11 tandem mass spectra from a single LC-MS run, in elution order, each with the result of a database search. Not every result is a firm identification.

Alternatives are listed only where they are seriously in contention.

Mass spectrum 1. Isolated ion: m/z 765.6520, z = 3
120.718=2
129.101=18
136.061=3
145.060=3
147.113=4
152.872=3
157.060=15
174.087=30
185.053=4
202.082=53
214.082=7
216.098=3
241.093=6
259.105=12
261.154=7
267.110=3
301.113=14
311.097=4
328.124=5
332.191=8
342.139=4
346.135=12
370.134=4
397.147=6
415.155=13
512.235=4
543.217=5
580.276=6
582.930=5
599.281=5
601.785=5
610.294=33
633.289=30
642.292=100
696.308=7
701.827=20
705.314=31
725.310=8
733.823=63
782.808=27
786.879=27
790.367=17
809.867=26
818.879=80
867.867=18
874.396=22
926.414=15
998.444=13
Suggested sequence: NSGSSQGLGGS[Phospho]PGSHSHTTM[Oxidation]ANK
P(correct): 75%
Alternatives: NSGSSQGLGGSPGSHS[Phospho]HTTM[Oxidation]ANK (10%); NSGSSQGLGGSPGS[Phospho]HSHTTM[Oxidation]ANK (5%)
Positional isomers that this scan does not fully resolve.
Annotation (top candidate): 129.101 = y1-H2O | 145.060 = internal-SG | 147.113 = y1 | 174.087 = a2 | 185.053 = b2-NH3 | 202.082 = b2 | 216.098 = internal-SQ | 241.093 = b3-H2O | 259.105 = b3 | 261.154 = y2 | 328.124 = b4-H2O | 332.191 = y3 | 346.135 = b4 | 415.155 = b5-H2O | 543.217 = b6-H2O | 580.276 = y5 | 610.294 = y12-CH4SO^2 | 633.289 = y12-H2O^2 | 642.292 = y12^2 | 705.314 = y14-H3PO4^2 | 733.823 = y15-H3PO4^2 | 782.808 = y15^2 | 790.367 = y16-H3PO4^2 | 818.879 = y17-H3PO4^2 | 867.867 = y17^2 | 926.414 = y19-H3PO4^2 | 998.444 = y21-H3PO4^2

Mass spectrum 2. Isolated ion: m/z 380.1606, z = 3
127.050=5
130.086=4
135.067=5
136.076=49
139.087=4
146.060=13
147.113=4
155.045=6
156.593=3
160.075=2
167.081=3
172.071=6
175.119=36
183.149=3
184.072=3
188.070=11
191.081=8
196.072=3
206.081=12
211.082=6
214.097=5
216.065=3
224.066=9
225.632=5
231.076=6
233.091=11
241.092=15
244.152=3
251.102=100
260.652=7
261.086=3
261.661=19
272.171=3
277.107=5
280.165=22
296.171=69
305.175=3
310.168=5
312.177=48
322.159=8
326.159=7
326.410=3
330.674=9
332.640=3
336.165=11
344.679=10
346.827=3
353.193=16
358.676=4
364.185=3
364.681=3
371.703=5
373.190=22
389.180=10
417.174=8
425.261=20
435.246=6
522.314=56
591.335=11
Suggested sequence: DYGNS[Phospho]PLHR
P(correct): 98%
Modified residues: phosphorylation on S5; Matched intensity: 59%; Species: Homo sapiens
Annotation: 136.076 = imm. Y | 156.593 = y2^2 | 172.071 = internal-GN | 175.119 = y1 | 251.102 = a2 | 261.086 = b2-H2O | 261.661 = y4^2 | 296.171 = y5-H3PO4^2 | 312.177 = y2 | 353.193 = y6-H3PO4^2 | 425.261 = y3 | 522.314 = y4 | 591.335 = y5-H3PO4

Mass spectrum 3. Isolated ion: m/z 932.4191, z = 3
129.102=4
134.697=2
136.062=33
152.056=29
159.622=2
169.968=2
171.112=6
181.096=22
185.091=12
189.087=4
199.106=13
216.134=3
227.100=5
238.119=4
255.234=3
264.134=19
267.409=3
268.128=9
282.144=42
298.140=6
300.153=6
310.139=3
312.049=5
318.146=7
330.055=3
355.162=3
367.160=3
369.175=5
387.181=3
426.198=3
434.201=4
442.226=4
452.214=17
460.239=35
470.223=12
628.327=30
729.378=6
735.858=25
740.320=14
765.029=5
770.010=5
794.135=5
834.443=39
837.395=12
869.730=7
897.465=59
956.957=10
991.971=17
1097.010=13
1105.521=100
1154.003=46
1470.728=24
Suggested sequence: TSPTTPEASATNS[Phospho]PC[Carbamidomethyl]TSKPATPAPSEK
P(correct): 60%
Alternatives: TSPTTPEAS[Phospho]ATNSPC[Carbamidomethyl]TSKPATPAPSEK (20%); TSPTTPEASAT[Phospho]NSPC[Carbamidomethyl]TSKPATPAPSEK (10%)
Positional isomers that this scan does not fully resolve.
Species: Homo sapiens
Annotation (top candidate): 129.102 = y1-H2O | 171.112 = internal-PT-CO | 181.096 = internal-PT-H2O | 185.091 = internal-SP | 189.087 = b2 | 199.106 = internal-PT | 216.134 = internal-SK | 227.100 = internal-PE | 268.128 = b3-H2O | 282.144 = internal-PTT-H2O | 298.140 = internal-PEA | 300.153 = internal-PTT | 369.175 = b4-H2O | 387.181 = b4 | 442.226 = y4-H2O | 460.239 = y4 | 470.223 = b5-H2O | 628.327 = y6 | 729.378 = y7 | 735.858 = y14^2 | 897.465 = y9 | 956.957 = y19-H3PO4^2 | 1105.521 = y22-H3PO4^2 | 1470.728 = y14

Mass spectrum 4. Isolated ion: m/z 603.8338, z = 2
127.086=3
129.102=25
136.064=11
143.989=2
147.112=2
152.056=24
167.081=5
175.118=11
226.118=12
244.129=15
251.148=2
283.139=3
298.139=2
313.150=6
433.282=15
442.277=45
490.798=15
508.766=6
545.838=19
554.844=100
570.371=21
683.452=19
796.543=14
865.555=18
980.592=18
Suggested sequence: KDS[Phospho]LLKPGLR
P(correct): 99%
Modified residues: phosphorylation on S3; Matched intensity: 75%; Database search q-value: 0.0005; Species: Homo sapiens
Annotation: 175.118 = y1 | 226.118 = b2-H2O | 244.129 = b2 | 313.150 = b3-H3PO4 | 433.282 = y8-H3PO4^2 | 442.277 = y4 | 490.798 = y9-H3PO4^2 | 554.844 = p-H3PO4^2 | 570.371 = y5 | 683.452 = y6 | 796.543 = y7 | 865.555 = y8-H3PO4 | 980.592 = y9-H3PO4

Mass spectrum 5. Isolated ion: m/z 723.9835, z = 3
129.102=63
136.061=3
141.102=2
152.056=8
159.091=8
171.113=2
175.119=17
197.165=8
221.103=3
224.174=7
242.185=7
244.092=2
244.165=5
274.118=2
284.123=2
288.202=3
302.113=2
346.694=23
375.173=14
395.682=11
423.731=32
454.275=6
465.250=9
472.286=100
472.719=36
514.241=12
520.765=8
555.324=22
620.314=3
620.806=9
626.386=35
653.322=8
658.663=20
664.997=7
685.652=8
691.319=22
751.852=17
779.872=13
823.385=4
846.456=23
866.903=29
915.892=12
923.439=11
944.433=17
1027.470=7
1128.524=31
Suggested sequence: KLSSWDQAET[Phospho]PGHT[Phospho]PSLR
P(correct): 80%
Annotation: 159.091 = imm. W | 175.119 = y1 | 224.174 = b2-H2O | 242.185 = b2 | 244.092 = internal-DQ | 274.118 = internal-SW | 288.202 = y2 | 302.113 = internal-WD | 346.694 = y6-H3PO4^2 | 395.682 = y6^2 | 423.731 = y8-H3PO4^2 | 454.275 = y4-H2O | 472.286 = y4 | 472.719 = y8^2 | 514.241 = b9-H2O^2 | 555.324 = y5-H3PO4 | 691.319 = p-H3PO4^3 | 846.456 = y8-H3PO4 | 915.892 = y16-H3PO4^2 | 944.433 = y8 | 1128.524 = b10-H3PO4

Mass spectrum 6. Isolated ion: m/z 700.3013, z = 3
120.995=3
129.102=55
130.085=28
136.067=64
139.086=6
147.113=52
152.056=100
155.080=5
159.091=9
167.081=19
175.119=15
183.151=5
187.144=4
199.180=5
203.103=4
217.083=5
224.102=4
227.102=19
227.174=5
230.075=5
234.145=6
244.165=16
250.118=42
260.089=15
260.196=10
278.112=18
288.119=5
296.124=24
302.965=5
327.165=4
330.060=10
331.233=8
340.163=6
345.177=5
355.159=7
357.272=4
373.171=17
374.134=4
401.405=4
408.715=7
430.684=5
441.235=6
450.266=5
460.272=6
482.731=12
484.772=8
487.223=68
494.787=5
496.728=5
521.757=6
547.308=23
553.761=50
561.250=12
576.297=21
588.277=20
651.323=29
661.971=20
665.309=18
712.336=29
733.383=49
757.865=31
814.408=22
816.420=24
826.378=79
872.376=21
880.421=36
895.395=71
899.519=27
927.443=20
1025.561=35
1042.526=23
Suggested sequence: DNTRPGANS[Phospho]PEM[Oxidation]WSEAIK
P(correct): 99%
Modified residues: phosphorylation on S9 and oxidation on M12; Matched intensity: 48%; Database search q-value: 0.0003; Species: Homo sapiens
Annotation: 129.102 = y1-H2O | 130.085 = y1-NH3 | 147.113 = y1 | 155.080 = internal-PG | 159.091 = imm. W | 217.083 = internal-SE | 227.102 = internal-PE | 230.075 = b2 | 260.196 = y2 | 288.119 = internal-SEA | 331.233 = y3 | 340.163 = internal-PGAN | 374.134 = internal-PEM[Oxidation] | 460.272 = y4 | 487.223 = b4 | 496.728 = b10-H3PO4^2 | 547.308 = y5 | 553.761 = y9^2 | 561.250 = b11-H3PO4^2 | 588.277 = y10-H3PO4^2 | 712.336 = b7 | 733.383 = y6 | 816.420 = y7-CH4SO | 826.378 = b8 | 880.421 = y7 | 895.395 = b9-H3PO4

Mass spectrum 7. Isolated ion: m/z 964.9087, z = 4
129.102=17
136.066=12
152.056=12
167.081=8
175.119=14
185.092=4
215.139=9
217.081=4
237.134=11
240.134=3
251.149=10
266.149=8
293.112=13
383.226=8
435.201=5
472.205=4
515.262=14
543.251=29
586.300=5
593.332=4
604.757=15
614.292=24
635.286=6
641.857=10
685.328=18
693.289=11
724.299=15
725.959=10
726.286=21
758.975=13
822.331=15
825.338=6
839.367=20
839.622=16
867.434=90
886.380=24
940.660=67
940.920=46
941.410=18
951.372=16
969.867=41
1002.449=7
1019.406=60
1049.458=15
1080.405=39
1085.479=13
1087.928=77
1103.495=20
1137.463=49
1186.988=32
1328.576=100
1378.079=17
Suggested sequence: YELHAATDTTPSVVVHVC[Carbamidomethyl]ES[Phospho]DQEKEEEEEMER
P(correct): 99%
Modified residues: carbamidomethylation on C18 and phosphorylation on S20; Matched intensity: 61%; Species: Homo sapiens
Annotation: 167.081 = internal-PS-H2O | 175.119 = y1 | 185.092 = internal-PS | 217.081 = internal-TD | 237.134 = internal-VH | 251.149 = internal-LH | 293.112 = b2 | 383.226 = internal-PSVV | 435.201 = y3 | 515.262 = a4 | 543.251 = b4 | 586.300 = a5 | 604.757 = y9^2 | 614.292 = b5 | 635.286 = b12-H2O^2 | 685.328 = b6 | 693.289 = y5 | 724.299 = y11-H2O^2 | 822.331 = y6 | 825.338 = y13-H3PO4^2 | 951.372 = y7 | 969.867 = y15-H3PO4^2 | 1002.449 = b9 | 1019.406 = y16-H3PO4^2 | 1080.405 = y8 | 1085.479 = b10-H2O | 1087.928 = y17-H3PO4^2 | 1103.495 = b10 | 1137.463 = y18-H3PO4^2 | 1186.988 = y19-H3PO4^2 | 1328.576 = y22-H3PO4^2

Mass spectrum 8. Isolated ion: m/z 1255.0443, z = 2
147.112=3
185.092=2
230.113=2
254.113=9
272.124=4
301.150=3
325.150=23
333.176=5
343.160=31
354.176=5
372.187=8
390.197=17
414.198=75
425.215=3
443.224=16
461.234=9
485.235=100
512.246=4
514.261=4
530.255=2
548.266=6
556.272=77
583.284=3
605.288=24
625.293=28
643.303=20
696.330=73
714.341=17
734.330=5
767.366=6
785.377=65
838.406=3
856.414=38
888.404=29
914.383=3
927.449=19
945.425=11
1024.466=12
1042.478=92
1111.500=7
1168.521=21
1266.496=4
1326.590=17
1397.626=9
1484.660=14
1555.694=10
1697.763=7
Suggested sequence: [Acetyl]-AASAAAASAAAASAASGS[Phospho]PGPGEGSAGGEK
P(correct): 99%
Modified residues: acetylation on the N-terminus and phosphorylation on S18; Matched intensity: 98%; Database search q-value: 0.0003; Species: Homo sapiens
Annotation: 147.112 = y1 | 185.092 = b2 | 230.113 = internal-ASA | 254.113 = b3-H2O | 272.124 = b3 | 301.150 = internal-ASAA | 325.150 = b4-H2O | 333.176 = y3 | 343.160 = b4 | 372.187 = y4-H2O | 390.197 = y4 | 414.198 = b5 | 443.224 = y5-H2O | 461.234 = y5 | 485.235 = b6 | 530.255 = y6-H2O | 548.266 = y6 | 556.272 = b7 | 605.288 = y7 | 625.293 = b8-H2O | 643.303 = b8 | 696.330 = b9-H2O | 714.341 = b9 | 734.330 = y8 | 767.366 = b10-H2O | 785.377 = b10 | 838.406 = b11-H2O | 856.414 = b11 | 888.404 = y10 | 927.449 = b12 | 945.425 = y11 | 1024.466 = y12-H2O | 1042.478 = y12 | 1111.500 = y13-H3PO4 | 1168.521 = y14-H3PO4 | 1266.496 = y14 | 1326.590 = y16-H3PO4 | 1397.626 = y17-H3PO4 | 1484.660 = y18-H3PO4 | 1555.694 = y19-H3PO4 | 1697.763 = y21-H3PO4

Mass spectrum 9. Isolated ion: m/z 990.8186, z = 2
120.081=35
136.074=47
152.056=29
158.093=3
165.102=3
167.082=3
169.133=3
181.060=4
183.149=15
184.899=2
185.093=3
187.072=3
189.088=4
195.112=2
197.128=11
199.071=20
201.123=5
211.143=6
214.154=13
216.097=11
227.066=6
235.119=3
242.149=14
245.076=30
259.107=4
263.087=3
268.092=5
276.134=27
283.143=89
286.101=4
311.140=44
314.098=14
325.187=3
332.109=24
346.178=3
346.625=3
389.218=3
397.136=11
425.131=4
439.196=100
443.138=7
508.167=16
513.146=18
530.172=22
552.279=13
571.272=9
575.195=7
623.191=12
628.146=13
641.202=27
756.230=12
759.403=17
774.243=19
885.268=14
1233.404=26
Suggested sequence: YFQISQDEDES[Phospho]ES[Phospho]ED
P(correct): 60%
Alternatives: YFQIS[Phospho]QDEDESES[Phospho]ED (25%); YFQIS[Phospho]QDEDES[Phospho]ESED (5%)
Positional isomers that this scan does not fully resolve.
Species: Homo sapiens
Annotation (top candidate): 120.081 = imm. F | 136.074 = imm. Y | 201.123 = internal-IS | 214.154 = internal-QI-CO | 216.097 = internal-SQ | 242.149 = internal-QI | 245.076 = y2-H2O | 263.087 = y2 | 276.134 = internal-FQ | 283.143 = a2 | 311.140 = b2 | 332.109 = y3-H3PO4 | 389.218 = internal-FQI | 439.196 = b3 | 552.279 = b4 | 628.146 = y5-H3PO4

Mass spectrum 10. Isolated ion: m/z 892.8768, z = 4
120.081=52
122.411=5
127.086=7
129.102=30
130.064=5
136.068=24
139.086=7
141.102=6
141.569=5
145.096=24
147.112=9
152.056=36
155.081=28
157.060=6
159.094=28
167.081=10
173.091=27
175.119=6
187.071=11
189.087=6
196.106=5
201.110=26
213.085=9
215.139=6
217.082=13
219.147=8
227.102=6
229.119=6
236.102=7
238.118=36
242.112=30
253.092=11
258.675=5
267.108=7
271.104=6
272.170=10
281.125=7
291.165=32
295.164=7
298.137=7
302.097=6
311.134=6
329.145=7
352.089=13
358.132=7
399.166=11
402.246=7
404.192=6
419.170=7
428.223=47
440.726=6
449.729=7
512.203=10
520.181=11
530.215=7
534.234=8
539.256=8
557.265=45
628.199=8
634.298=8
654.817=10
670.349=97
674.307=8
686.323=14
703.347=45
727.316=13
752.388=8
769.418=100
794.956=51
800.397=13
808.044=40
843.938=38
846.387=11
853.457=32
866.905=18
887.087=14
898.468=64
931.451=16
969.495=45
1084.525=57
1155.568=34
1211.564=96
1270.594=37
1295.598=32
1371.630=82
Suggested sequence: ATS[Phospho]SSNPSS[Phospho]PAPDWYKDFVTDADAEVLEHSGK
P(correct): 25%
Alternatives: ATSSSNPS[Phospho]S[Phospho]PAPDWYKDFVTDADAEVLEHSGK (20%); ATSSS[Phospho]NPSS[Phospho]PAPDWYKDFVTDADAEVLEHSGK (20%); ATSS[Phospho]SNPSS[Phospho]PAPDWYKDFVTDADAEVLEHSGK (15%)
Positional isomers that this scan does not fully resolve.
Annotation (top candidate): 120.081 = imm. F | 129.102 = y1-H2O | 145.096 = a2 | 147.112 = y1 | 155.081 = b2-H2O | 159.094 = imm. W | 173.091 = b2 | 187.071 = internal-DA | 189.087 = internal-TD-CO | 213.085 = internal-PD | 217.082 = internal-TD | 229.119 = internal-EV | 242.112 = b3-H3PO4 | 267.108 = internal-EH | 291.165 = y3 | 302.097 = internal-DAD | 329.145 = b4-H3PO4 | 352.089 = internal-PSS[Phospho] | 399.166 = internal-PDW | 428.223 = y4 | 440.726 = y8-H2O^2 | 449.729 = y8^2 | 520.181 = internal-PSS[Phospho]PA | 530.215 = b6-H3PO4 | 539.256 = y5-H2O | 557.265 = y5 | 628.199 = b6 | 670.349 = y6 | 686.323 = y13^2 | 752.388 = y7-NH3 | 769.418 = y7 | 800.397 = y15-H2O^2 | 808.044 = y21^3 | 866.905 = y16^2 | 898.468 = y8 | 969.495 = y9 | 1084.525 = y10 | 1155.568 = y11 | 1211.564 = y21^2 | 1270.594 = y12 | 1295.598 = y23^2 | 1371.630 = y13

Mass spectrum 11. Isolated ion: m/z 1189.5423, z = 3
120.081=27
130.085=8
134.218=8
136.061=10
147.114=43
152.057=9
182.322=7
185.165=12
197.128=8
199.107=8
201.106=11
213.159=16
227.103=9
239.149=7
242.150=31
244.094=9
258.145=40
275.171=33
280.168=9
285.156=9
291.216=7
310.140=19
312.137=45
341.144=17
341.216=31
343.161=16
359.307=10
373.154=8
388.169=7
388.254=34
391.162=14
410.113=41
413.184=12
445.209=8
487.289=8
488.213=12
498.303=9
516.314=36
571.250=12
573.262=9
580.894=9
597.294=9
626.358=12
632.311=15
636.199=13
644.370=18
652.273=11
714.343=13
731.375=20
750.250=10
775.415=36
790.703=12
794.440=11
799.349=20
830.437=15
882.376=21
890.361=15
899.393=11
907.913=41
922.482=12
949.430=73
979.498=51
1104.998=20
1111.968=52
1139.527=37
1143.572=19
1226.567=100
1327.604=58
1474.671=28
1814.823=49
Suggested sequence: VLQFNEVGANAVTPMT[Phospho]PENFTSC[Carbamidomethyl]GFMQQIQK
P(correct): 75%
Alternatives: VLQFNEVGANAVT[Phospho]PMTPENFTSC[Carbamidomethyl]GFMQQIQK (25%)
Positional isomers that this scan does not fully resolve.
Species: Homo sapiens
Annotation (top candidate): 120.081 = imm. F | 130.085 = y1-NH3 | 147.114 = y1 | 185.165 = a2 | 199.107 = internal-TP | 213.159 = b2 | 227.103 = internal-PE | 242.150 = internal-LQ | 244.094 = internal-NE | 258.145 = y2-NH3 | 275.171 = y2 | 285.156 = internal-NAV | 341.144 = internal-PEN | 341.216 = b3 | 343.161 = internal-NEV | 388.254 = y3 | 391.162 = internal-FNE | 410.113 = internal-PMT[Phospho] | 488.213 = internal-PENF | 498.303 = y4-H2O | 516.314 = y4 | 644.370 = y5 | 714.343 = b6-NH3 | 731.375 = b6 | 750.250 = internal-PMT[Phospho]PEN | 775.415 = y6 | 830.437 = b7 | 899.393 = y15-NH3^2 | 907.913 = y15^2 | 922.482 = y7 | 949.430 = y16-H3PO4^2 | 979.498 = y8 | 1139.527 = y9 | 1143.572 = b11 | 1226.567 = y10 | 1327.604 = y11 | 1474.671 = y12 | 1814.823 = y15

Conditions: The sample derives from Homo sapiens. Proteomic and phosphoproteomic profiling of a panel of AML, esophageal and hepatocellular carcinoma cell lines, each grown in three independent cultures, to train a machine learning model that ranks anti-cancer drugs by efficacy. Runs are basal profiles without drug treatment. Proteolysis: trypsin. Measured on Q Exactive Plus.